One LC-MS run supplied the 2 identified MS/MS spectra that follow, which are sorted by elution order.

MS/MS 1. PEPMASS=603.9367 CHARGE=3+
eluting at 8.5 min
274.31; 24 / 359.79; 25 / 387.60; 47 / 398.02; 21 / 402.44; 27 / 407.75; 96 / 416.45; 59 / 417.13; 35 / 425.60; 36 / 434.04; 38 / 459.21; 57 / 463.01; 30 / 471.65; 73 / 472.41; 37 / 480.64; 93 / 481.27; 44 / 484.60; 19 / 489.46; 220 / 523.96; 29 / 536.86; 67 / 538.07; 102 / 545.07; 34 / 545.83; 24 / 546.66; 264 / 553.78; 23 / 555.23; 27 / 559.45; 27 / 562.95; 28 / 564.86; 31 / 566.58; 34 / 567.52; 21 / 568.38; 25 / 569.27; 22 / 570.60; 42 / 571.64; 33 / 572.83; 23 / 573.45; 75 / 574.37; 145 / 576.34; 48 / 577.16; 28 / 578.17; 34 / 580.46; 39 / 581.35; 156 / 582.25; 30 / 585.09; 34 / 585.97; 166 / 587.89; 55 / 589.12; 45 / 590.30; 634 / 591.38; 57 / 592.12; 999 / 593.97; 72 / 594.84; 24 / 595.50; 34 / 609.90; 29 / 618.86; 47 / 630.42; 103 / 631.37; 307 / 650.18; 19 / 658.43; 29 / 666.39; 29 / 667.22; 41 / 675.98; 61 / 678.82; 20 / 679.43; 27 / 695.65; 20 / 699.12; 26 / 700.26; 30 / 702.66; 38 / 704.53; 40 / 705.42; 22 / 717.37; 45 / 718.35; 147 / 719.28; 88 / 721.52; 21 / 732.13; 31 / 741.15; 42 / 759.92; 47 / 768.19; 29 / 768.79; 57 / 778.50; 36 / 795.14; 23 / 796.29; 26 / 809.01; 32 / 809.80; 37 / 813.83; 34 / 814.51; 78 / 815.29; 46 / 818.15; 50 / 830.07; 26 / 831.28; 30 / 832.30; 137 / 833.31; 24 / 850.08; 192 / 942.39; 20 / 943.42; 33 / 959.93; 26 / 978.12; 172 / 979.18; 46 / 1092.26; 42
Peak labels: y8-H2O++ 407.75 | y9++ or b8-H2O++ 480.64 | b8++ 489.46 | b9++ or y10++ 546.66 | y5 574.37 | b10-H2O++ 581.35 | b10++ 590.30 | y6 631.37 | y7 718.35 | y8 or b7-H2O 832.30 | b7 850.08
Ranking:
1. KAEM[Oxidation]QDMQNSGN[Deamidated]GQVR (fairly high, 85%)
2. KAEMQDM[Oxidation]QNSGN[Deamidated]GQVR (very low, 10%)
The peaks do not settle the modification site.
Theoretical neutral mass: 1808.7781 Da
Backbone bonds with an ion: 5 of 15
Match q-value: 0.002
Measured neutral mass: 1808.788 Da

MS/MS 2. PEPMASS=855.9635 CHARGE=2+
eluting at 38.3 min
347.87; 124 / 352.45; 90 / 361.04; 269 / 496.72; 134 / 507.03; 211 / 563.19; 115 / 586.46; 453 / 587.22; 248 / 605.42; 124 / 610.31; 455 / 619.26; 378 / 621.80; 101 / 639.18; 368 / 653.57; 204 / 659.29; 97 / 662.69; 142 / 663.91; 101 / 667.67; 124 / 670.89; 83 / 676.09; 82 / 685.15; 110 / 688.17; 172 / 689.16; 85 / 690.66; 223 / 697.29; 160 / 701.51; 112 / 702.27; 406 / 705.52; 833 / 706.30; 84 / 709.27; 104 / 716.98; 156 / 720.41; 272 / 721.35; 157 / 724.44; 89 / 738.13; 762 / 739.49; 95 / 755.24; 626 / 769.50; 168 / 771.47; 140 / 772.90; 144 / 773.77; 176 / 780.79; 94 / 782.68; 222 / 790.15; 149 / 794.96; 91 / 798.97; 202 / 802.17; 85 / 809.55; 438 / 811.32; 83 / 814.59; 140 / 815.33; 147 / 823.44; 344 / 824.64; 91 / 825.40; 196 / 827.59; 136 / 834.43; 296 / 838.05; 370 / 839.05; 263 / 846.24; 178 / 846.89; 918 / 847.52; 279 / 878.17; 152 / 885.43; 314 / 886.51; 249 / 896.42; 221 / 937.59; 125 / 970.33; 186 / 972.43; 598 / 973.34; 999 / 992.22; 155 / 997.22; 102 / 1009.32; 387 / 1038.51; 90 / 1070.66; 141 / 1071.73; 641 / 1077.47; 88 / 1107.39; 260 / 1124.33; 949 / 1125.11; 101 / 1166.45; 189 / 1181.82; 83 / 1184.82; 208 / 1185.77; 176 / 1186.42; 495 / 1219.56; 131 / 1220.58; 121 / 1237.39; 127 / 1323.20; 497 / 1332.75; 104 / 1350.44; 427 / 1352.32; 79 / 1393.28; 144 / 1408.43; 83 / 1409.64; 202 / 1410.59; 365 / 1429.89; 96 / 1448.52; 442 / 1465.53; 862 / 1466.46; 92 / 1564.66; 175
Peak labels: y3 361.04 | b5-H2O 507.03 | y5 587.22 | b12++ 619.26 | b6 639.18 | y6-NH3 685.15 | y6 702.27 | b7 738.13 | y14++ 755.24 | y15++ 798.97 | y7 815.33 | precursor-H2O++ 846.89 | b9-H2O 878.17 | y9 973.34 | b10 1009.32 | b11-NH3 1107.39 | b11 1124.33 | y11 1186.42 | b12 1237.39 | b13 1350.44 | y13 1410.59 | b14-NH3 1448.52 | b14 1465.53 | b14 iso1 1466.46 | b15 1564.66
Ranking:
1. NSVSHNVSALDLLN[Deamidated]VK (fairly high, 90%)
2. NSVSHNVSALDLLNVK selected as M+1 (very low, 5%)
A deamidated peptide is hard to tell from a heavier isotope of the unmodified one.
Theoretical neutral mass: 1709.8948 Da
Backbone bonds with an ion: 13 of 15
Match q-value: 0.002
Measured neutral mass: 1709.912 Da

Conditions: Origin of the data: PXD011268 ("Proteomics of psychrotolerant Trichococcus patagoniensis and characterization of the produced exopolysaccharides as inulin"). The sample originates from Trichococcus patagoniensis. Experimental condition: strain: DSM 18806T; material: cells; treatment: growth at 30 °C; extract: French press lysate, in-gel tryptic digest; fraction: gel slice a. Digestion protease: trypsin. Peptides were fragmented with CID and the spectra were recorded on LTQ Orbitrap. The fragment scans are low resolution (about ±0.5 m/z).